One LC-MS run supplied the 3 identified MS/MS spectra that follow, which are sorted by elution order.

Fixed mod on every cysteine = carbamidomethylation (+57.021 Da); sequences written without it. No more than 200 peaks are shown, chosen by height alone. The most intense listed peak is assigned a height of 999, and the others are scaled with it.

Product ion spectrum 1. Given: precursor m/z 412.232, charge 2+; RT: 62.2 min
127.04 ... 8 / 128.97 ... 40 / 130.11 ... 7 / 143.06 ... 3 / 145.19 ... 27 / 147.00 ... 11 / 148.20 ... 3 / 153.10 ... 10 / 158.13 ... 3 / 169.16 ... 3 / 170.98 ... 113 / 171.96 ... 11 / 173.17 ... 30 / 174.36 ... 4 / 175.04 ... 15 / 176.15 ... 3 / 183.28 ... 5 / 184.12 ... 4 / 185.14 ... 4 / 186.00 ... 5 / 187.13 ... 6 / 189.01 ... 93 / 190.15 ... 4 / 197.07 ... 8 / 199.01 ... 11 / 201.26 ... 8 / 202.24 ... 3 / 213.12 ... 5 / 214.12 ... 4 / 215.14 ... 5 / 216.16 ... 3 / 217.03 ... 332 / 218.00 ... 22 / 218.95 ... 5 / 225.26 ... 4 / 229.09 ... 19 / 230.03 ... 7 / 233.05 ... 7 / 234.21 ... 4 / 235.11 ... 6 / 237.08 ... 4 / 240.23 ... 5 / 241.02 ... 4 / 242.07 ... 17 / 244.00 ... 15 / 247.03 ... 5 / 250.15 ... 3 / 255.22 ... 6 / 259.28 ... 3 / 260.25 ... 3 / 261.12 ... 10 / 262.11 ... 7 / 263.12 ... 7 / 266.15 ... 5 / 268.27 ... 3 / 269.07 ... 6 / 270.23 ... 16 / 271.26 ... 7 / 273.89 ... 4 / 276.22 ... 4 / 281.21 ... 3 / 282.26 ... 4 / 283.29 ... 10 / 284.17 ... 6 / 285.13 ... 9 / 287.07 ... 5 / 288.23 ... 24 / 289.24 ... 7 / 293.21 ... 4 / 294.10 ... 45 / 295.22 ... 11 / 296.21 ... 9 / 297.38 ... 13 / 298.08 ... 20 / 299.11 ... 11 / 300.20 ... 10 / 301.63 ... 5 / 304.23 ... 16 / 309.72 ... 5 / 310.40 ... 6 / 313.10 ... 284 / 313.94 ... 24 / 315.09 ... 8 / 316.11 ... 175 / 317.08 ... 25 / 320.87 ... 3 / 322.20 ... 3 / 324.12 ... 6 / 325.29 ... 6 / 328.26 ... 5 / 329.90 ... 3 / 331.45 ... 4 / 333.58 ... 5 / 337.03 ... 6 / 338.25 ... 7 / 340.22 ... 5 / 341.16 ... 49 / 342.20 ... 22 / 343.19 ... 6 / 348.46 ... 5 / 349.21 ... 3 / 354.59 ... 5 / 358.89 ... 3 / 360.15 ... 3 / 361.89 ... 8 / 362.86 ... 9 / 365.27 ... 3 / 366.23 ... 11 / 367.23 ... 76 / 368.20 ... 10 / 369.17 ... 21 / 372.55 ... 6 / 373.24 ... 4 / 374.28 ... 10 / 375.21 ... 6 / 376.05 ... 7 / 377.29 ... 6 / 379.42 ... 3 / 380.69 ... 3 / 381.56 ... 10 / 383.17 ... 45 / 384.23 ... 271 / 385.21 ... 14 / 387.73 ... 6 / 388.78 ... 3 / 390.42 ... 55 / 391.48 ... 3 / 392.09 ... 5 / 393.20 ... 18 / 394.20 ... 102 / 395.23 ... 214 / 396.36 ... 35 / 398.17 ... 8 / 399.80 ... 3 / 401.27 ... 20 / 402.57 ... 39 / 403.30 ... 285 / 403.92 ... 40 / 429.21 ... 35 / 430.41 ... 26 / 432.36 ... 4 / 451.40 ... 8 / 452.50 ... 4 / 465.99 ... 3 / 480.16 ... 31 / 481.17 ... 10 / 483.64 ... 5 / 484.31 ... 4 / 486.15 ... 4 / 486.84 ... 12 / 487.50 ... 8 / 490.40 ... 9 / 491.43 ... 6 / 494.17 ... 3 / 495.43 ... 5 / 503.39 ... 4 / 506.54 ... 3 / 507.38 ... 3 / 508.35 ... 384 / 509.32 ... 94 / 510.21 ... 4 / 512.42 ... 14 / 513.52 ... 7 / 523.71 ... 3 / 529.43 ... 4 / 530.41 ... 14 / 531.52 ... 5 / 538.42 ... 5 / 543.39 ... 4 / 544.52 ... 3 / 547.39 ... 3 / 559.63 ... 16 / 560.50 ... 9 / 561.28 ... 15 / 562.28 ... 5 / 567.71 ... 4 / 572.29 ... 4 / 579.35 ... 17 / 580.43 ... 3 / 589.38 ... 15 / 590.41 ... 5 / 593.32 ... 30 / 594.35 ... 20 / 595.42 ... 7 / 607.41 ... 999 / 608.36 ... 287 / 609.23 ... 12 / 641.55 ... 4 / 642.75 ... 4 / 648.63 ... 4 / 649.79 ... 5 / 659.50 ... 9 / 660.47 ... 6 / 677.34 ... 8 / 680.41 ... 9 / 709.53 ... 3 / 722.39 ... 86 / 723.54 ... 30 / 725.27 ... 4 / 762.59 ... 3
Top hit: TDVLTFK 99%
Modified residues: none | Order not shown by the fragments: F6-K7
Ions assigned: y5 (607.41) | y4 (508.35) | b2 (217.03) | y5 13C (608.36) | precursor-18(2+) (403.30) | y3 (395.23) | b3 (316.11) | y4 13C (509.32) | a2 (189.01) | y6 (722.39) | y2 (294.10) | b4 (429.21) | y3 13C (396.36) | y6 13C (723.54) | a3 (288.23) | b3-18 (298.08)

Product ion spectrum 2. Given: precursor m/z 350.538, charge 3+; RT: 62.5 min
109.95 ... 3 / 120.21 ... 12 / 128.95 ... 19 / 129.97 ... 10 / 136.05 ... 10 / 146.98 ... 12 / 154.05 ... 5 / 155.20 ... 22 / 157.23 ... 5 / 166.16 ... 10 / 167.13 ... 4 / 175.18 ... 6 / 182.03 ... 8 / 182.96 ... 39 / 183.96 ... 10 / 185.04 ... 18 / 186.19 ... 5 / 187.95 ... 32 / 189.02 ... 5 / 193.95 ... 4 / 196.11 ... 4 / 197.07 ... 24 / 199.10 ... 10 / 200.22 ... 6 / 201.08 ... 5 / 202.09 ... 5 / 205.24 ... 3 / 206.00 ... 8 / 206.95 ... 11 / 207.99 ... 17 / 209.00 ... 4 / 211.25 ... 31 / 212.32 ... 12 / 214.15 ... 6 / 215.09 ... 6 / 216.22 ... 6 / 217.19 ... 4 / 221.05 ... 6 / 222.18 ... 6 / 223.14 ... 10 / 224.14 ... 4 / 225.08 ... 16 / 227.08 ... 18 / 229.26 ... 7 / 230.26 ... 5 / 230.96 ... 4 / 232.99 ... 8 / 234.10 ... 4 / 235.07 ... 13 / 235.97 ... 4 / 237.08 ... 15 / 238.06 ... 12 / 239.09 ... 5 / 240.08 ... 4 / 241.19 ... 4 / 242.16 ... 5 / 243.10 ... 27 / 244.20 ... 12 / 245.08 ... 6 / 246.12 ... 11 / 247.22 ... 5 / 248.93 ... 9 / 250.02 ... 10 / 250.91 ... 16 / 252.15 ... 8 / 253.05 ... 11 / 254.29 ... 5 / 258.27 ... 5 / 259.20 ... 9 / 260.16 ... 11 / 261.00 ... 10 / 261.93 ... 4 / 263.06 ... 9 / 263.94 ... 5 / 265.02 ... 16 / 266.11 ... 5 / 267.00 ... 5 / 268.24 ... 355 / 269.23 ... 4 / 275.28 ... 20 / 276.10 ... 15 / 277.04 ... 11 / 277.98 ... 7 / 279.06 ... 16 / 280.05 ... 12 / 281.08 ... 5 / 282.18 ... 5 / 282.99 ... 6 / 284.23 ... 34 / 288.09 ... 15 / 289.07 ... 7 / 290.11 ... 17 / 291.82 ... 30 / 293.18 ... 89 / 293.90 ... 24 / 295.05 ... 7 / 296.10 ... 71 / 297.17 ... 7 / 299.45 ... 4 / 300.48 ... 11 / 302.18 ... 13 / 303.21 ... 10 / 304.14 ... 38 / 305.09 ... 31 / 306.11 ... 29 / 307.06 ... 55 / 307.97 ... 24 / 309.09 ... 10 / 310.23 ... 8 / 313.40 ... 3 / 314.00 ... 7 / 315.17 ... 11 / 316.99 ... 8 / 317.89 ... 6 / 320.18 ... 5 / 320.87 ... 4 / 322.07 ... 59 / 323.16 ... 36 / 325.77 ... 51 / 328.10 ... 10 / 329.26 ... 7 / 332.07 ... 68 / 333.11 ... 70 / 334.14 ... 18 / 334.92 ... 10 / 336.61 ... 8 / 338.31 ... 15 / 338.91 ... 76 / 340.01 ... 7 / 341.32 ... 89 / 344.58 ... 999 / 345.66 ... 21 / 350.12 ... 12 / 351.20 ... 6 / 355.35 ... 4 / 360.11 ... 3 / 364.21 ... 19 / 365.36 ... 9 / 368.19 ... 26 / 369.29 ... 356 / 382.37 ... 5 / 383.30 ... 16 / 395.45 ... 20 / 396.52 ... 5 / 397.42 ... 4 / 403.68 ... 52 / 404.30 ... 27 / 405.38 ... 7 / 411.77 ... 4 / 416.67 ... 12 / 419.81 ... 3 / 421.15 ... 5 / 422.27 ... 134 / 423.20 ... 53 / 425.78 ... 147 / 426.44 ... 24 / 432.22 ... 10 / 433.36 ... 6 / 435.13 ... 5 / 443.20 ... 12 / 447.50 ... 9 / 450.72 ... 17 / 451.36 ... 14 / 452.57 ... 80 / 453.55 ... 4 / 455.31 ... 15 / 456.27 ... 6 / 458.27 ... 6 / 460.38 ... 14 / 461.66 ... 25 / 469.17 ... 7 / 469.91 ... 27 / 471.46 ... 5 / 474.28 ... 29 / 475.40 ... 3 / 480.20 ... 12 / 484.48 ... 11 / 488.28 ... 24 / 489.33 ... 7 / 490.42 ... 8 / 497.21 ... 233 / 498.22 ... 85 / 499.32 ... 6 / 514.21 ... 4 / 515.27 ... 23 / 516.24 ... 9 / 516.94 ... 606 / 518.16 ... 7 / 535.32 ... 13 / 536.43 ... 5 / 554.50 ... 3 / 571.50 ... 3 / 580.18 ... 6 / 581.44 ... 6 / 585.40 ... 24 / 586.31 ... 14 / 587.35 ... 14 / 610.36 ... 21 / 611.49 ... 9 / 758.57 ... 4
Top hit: QALSDIFKK 99%
Modified residues: none | Order not shown by the fragments: Q1-A2, F7-K9
Ions assigned: precursor-18(3+) (344.58) | y6(2+) (369.29) | y4(2+) (268.24) | b5-18 (497.21) | y7(2+) (425.78) | y3 (422.27) | b5-18 13C (498.22) | b8(2+) or y8-18(2+) (452.57) | y3 13C (423.20) | y5(2+) (325.77) | y3-18 (404.30) | b5 (515.27) | b6-18 (610.36) | b6-18 13C (611.49) | b5 13C (516.24) | y3-18 13C (405.38)

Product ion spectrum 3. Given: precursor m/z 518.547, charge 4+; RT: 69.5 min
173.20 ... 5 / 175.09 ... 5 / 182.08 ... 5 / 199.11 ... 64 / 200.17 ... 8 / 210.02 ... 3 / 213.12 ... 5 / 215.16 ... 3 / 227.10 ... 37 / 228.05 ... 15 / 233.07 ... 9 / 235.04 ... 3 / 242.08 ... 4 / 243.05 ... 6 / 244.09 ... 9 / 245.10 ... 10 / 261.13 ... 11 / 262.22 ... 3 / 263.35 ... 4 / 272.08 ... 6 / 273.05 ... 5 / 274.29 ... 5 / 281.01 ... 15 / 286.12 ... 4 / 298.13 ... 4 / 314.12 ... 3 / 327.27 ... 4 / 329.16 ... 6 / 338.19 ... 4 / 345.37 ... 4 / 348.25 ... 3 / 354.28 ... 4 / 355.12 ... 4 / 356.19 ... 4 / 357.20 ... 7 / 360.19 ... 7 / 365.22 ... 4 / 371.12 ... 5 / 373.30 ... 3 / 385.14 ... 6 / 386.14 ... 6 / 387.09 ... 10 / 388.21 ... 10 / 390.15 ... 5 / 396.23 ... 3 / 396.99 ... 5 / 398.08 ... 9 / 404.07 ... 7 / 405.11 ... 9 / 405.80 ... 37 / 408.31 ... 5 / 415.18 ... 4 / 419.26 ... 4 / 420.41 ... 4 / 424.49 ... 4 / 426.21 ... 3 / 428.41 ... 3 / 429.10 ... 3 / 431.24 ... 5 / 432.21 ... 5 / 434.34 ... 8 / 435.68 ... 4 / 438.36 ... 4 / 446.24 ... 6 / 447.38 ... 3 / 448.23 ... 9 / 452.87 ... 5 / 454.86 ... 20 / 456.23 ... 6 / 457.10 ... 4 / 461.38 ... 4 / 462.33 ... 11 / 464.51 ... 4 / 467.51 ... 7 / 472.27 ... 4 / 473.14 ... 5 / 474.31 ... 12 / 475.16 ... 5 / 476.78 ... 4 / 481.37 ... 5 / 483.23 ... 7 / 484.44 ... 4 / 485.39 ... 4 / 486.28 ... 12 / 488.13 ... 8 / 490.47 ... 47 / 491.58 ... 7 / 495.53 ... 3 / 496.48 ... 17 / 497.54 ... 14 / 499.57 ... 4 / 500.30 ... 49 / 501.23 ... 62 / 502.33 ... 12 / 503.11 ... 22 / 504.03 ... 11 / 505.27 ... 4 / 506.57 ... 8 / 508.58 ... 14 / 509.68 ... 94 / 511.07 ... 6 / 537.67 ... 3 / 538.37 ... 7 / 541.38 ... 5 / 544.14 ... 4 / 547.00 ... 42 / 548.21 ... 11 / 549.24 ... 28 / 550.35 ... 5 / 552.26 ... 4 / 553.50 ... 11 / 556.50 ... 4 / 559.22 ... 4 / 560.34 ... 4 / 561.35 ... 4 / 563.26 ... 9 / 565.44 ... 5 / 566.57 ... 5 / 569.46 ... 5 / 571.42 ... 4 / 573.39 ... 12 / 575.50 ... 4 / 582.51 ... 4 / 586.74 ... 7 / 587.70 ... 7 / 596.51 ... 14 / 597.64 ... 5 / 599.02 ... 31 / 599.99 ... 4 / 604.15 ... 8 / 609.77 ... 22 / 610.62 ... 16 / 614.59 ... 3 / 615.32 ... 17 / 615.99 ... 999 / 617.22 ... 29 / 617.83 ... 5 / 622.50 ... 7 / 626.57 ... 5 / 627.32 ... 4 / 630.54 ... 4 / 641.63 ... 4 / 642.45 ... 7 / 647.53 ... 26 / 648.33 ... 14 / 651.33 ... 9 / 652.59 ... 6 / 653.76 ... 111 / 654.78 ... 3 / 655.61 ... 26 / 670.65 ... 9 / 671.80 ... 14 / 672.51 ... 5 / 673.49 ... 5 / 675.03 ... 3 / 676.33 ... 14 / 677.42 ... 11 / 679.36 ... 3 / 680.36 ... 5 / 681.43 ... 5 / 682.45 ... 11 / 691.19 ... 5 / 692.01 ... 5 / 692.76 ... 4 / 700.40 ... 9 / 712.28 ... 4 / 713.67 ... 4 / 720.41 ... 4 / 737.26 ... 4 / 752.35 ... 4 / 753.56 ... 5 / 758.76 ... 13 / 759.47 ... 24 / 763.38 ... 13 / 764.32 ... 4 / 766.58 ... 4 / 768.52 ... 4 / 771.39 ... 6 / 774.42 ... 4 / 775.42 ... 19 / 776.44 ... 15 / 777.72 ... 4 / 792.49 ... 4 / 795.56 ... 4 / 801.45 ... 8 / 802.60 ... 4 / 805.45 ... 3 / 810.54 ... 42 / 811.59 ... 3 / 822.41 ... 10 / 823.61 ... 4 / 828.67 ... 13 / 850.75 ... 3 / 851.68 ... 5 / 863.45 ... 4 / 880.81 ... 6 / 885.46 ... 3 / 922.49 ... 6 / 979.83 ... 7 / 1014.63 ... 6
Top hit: IISLKPDLVLAHASGAHNSK 90%
Modified residues: none | Order not shown by the fragments: S3-L4, K5-K20
Ions assigned: y18(3+) (615.99) | y19(3+) (653.76) | a2 (199.11) | b2 (227.10) | y16(3+) (549.24)

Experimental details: Sampled organism(s): Thermaerobacillus caldiproteolyticus. Experimental condition: strain: 1A02591; material: culture supernatant (secretome); medium: casein medium (0.3% casein, 0.2% yeast extract, artificial seawater, pH 7.5); time: 12 h growth at 55°C; extract: TCA/acetone precipitated proteins, trypsin digest; genome: JAEILW000000000. The digest was prepared with trypsin. The instrument was LTQ Orbitrap Elite, and the fragmentation method was CID. Fragment m/z values are accurate only to about 0.5.